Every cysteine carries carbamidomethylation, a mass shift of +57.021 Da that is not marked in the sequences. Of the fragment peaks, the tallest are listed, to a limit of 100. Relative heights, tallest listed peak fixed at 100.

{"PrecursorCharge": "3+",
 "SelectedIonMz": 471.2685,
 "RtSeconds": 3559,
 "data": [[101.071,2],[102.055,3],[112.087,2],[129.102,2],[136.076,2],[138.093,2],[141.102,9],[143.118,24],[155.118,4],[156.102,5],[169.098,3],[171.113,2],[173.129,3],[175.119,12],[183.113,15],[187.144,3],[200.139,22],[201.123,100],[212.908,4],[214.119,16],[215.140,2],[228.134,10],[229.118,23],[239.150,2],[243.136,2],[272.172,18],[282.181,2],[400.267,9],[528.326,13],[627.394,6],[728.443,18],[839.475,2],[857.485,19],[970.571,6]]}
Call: DLVNLETVQKPR 99%
PTMs: none
Molecular formula: C61H106N18O20
Precursor mass error: +0.4 ppm
Explained intensity: 77%
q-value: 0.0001
Residues the ladder does not order: D1-L2, V3-N4
Fragment ions:
175.119 → y1
272.172 → y2
400.267 → y3
528.326 → y4
627.394 → y5
728.443 → y6
857.485 → y7
970.571 → y8
229.118 → b2
839.475 → y7-H2O
201.123 → a2
200.139 → internal NL-CO
214.119 → internal VN
215.140 → internal LE-CO
228.134 → internal NL
243.136 → internal LE
101.071 → imm(Q)
102.055 → imm(E)
112.087 → imm(R-NH3)

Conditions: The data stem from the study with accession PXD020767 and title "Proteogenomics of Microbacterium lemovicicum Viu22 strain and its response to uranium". Sample organism: Microbacterium sp. LEw-1055. Conditions of this sample: strain: Viu22. Protease: trypsin. MS instrument: Q Exactive HF.